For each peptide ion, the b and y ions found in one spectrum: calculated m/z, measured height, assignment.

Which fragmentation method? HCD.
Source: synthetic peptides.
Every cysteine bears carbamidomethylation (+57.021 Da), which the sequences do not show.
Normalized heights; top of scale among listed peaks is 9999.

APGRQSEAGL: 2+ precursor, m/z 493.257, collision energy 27
132.102 2109 [y1] / 169.097 589 [b2] / 189.123 4440 [y2] / 226.119 59 [b3] / 255.643 12 [b5^2] / 260.160 1407 [y3] / 299.159 74 [b6^2] / 363.680 3208 [b7^2] / 382.220 272 [b4] / 389.203 139 [y4]
399.199 3855 [b8^2] / 409.212 52 [y8^2] / 427.709 3659 [b9^2] / 457.738 9999 [y9^2] / 476.235 137 [y5] / 510.278 355 [b5] / 597.310 378 [b6] / 604.294 48 [y6] / 726.353 2629 [b7] / 760.395 61 [y7]
797.390 2822 [b8] / 817.416 1405 [y8] / 854.411 1822 [b9] / 914.469 399 [y9]

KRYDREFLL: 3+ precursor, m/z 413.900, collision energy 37
132.102 6122 [y1] / 245.186 244 [y2] / 285.203 483 [b2] / 360.201 3986 [b5^2] / 424.722 9999 [b6^2] / 498.257 4772 [b7^2] / 563.294 2430 [b4] / 848.437 366 [b6] / 995.506 472 [b7]

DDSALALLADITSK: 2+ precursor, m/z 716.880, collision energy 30
147.113 512 [y1] / 231.061 2058 [b2] / 234.145 1049 [y2] / 318.093 2807 [b3] / 335.193 2097 [y3] / 389.130 4267 [b4] / 448.277 1438 [y4] / 502.214 2367 [b5] / 563.304 2059 [y5] / 573.251 3149 [b6]
634.341 5248 [y6] / 686.336 1756 [b7] / 747.425 6508 [y7] / 799.420 633 [b8] / 860.509 6664 [y8] / 931.546 9999 [y9] / 1044.630 3840 [y10] / 1115.667 997 [y11] / 1202.699 523 [y12]

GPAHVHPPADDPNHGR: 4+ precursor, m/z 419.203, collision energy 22
155.081 620 [b2] / 185.103 406 [y3^2] / 226.119 181 [b3] / 232.140 507 [y2] / 290.651 9999 [y5^2] / 300.156 1199 [b6^2] / 326.818 144 [y9^3] / 348.165 958 [y6^2] / 348.682 611 [b7^2] / 359.169 8710 [y10^3]
363.178 404 [b4] / 369.199 1333 [y3] / 404.855 171 [y11^3] / 432.727 198 [b9^2] / 437.878 663 [y12^3] / 441.197 203 [y8^2] / 462.246 307 [b5] / 481.557 185 [b14^3] / 483.242 649 [y4] / 483.564 1362 [y13^3]
489.723 2517 [y9^2] / 507.243 2673 [y14^3] / 538.249 2492 [y10^2] / 539.594 174 [y15^3] / 547.754 8798 [b11^2] / 580.295 560 [y5] / 596.281 507 [b12^2] / 599.305 4323 [b6]

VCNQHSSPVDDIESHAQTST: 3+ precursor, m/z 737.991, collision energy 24
120.066 3930 [y1] / 207.098 3896 [y2] / 260.106 1176 [b2] / 308.145 1792 [y3] / 407.169 503 [b7^2] / 436.204 267 [y4] / 455.695 958 [b8^2] / 487.233 98 [y9^2] / 505.230 1568 [b9^2] / 507.241 170 [y5]
562.743 1360 [b10^2] / 620.257 5092 [b11^2] / 639.267 533 [b5] / 644.300 264 [y6] / 676.799 1187 [b12^2] / 700.320 388 [y13^2] / 731.332 1333 [y7] / 741.320 751 [b13^2] / 813.331 2074 [b7] / 853.365 706 [b15^2]
855.882 130 [y16^2] / 860.374 2646 [y8] / 888.884 2103 [b16^2] / 910.384 246 [b8] / 952.913 9999 [b17^2] / 973.458 438 [y9] / 976.933 1125 [y18^2] / 1003.437 7499 [b18^2] / 1009.452 843 [b9] / 1046.953 3481 [b19^2]
1056.948 327 [y19^2] / 1088.485 552 [y10] / 1124.479 604 [b10] / 1203.512 1184 [y11] / 1239.506 1399 [b11] / 1302.581 142 [y12] / 1352.590 188 [b12] / 1481.633 191 [b13]

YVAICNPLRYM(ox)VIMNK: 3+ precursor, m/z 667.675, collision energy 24
147.113 374 [y1] / 261.156 346 [y2] / 263.139 2722 [b2] / 334.176 1279 [b3] / 392.196 255 [y3] / 447.260 170 [b4] / 505.280 161 [y4] / 640.846 633 [y10^2] / 697.868 632 [y11^2] / 751.384 123 [y6]
777.883 2746 [y12^2] / 805.415 95 [b13^2] / 834.425 1576 [y13^2] / 869.944 9999 [y14^2] / 870.935 5507 [b14^2] / 919.478 530 [y15^2]